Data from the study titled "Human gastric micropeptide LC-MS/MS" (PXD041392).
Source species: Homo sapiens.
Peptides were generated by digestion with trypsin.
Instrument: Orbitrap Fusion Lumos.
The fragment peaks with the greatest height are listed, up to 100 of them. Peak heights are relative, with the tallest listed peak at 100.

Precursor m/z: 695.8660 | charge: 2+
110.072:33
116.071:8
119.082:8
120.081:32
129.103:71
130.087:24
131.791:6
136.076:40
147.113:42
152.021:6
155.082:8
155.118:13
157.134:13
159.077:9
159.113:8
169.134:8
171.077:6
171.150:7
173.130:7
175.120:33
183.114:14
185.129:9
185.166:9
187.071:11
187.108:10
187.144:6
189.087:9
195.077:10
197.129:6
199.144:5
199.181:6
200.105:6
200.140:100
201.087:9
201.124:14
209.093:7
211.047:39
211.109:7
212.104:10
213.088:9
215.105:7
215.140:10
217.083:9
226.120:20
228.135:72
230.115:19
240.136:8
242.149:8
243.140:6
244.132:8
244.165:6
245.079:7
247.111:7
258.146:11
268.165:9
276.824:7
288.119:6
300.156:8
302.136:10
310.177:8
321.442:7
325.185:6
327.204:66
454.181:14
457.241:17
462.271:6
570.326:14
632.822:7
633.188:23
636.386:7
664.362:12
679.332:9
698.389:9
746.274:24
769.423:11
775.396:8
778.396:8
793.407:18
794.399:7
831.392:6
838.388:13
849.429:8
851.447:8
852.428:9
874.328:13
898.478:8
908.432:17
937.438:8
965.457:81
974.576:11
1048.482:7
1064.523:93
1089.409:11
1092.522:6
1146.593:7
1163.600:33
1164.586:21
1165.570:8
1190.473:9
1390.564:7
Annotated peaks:
  175.12 y1 +R
  462.27 y4 +SSL
  664.36 y6 +TT
  793.41 y7 +E
  908.43 y8 +D
  965.46 y9 +G
  1064.52 y10 +V
  1163.60 y11 +V
  228.14 b2 +NL
  327.20 b3 +V
  775.40 y7-H2O
  211.11 b2-NH3
  310.18 b3-NH3
  200.14 a2
Peptide call: NLVVGDETTSSLR
Confidence: 0.99
Elemental formula: C57H99N17O23
Calculated monoisotopic mass: 1389.7100 Da
Precursor error: +5.4 ppm
Cleavages seen: 8 of 12
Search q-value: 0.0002